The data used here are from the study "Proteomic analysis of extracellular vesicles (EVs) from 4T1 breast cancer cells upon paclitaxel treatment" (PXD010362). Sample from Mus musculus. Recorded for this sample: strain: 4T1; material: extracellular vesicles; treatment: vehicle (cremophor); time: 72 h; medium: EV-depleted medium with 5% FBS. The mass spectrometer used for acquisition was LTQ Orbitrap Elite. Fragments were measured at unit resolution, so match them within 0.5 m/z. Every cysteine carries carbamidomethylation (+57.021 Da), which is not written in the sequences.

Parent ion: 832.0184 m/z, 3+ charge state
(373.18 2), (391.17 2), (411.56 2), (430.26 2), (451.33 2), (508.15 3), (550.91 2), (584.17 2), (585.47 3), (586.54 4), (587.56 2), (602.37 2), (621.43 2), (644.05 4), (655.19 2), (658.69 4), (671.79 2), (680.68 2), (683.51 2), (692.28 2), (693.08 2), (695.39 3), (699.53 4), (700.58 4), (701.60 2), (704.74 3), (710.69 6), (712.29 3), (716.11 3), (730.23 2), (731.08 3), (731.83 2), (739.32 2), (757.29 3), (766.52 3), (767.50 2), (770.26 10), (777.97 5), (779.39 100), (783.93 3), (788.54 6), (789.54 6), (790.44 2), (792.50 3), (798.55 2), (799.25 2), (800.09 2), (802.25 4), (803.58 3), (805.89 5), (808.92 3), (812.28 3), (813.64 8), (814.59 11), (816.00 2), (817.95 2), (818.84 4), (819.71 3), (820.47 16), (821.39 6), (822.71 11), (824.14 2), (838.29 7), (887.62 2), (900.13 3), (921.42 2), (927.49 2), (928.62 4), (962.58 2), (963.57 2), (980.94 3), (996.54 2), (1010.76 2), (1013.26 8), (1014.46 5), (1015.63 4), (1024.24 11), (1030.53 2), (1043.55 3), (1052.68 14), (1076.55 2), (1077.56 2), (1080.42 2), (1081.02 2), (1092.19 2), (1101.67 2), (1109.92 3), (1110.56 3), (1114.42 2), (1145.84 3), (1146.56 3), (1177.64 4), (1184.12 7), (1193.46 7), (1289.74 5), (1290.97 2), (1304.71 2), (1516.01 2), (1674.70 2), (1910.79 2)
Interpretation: KFDGPCDPCQGSMSDLNHICR
Confidence: 0.99
Modified residues: only the fixed ones; Formula: C100H156N32O35S4; Explained intensity: 15%; Residues whose order the peaks leave open: K1-D3, G4-D7, P8-Q10, G11-S12, M13-L16, H18-R21
Matched peaks:
- y4, 585.47
- y5, 699.53
- b7, 820.47
- b7 isotope, 821.39
- y8-H2O, 996.54
- y17²⁺ or b18²⁺, 1024.24
- y18²⁺, 1052.68
- y9, 1145.84
- y11, 1289.74
- y14, 1674.70